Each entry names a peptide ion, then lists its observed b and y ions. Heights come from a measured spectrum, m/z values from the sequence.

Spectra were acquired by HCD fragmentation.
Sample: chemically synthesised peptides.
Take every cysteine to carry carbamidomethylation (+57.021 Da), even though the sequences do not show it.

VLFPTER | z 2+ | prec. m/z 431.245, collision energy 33
175.119|810 y1;
213.160|369 b2;
251.635|322 y4++;
304.162|41 y2;
325.169|34 y5++;
405.209|155 y3;
502.262|999 y4;
649.330|988 y5;
762.414|212 y6

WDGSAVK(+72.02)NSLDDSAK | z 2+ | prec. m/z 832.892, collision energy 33
147.113|150 y1;
218.150|70 y2;
302.114|182 b2;
305.182|197 y3;
359.135|105 b3;
420.209|242 y4;
446.167|44 b4;
517.204|52 b5;
525.259|49 y9++;
535.236|245 y5;
574.793|29 y10++;
616.273|60 b6;
648.320|156 y6;
735.352|378 y7;
816.389|26 b7;
849.395|718 y8;
930.432|11 b8;
1049.511|999 y9;
1130.548|26 b10;
1148.579|500 y10;
1219.616|322 y11;
1306.649|111 y12;
1363.670|298 y13;
1478.697|227 y14

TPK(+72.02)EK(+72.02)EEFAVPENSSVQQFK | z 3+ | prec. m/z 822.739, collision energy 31
147.113|138 y1;
199.108|167 b2;
294.181|104 y2;
325.187|4 y5++;
364.695|25 b5++;
412.219|23 y7++;
422.240|72 y3;
429.216|179 b6++;
493.737|258 b7++;
528.266|84 b4;
550.298|145 y4;
567.272|107 b8++;
582.288|847 y10++;
602.790|95 b9++;
631.822|23 y11++;
649.367|65 y5;
652.324|36 b10++;
700.851|3 b11++;
728.383|122 b5;
736.399|106 y6;
805.396|88 y14++;
822.394|923 b13++;
857.425|220 b6;
937.474|323 y8;
986.468|636 b7;
1034.497|15 y17++;
1066.516|115 y9;
1087.018|7 b18++;
1133.536|191 b8;
1134.555|120 y18++;
1160.553|38 b19++;
1163.569|999 y10;
1204.573|223 b9;
1262.638|23 y11;
1303.642|98 b10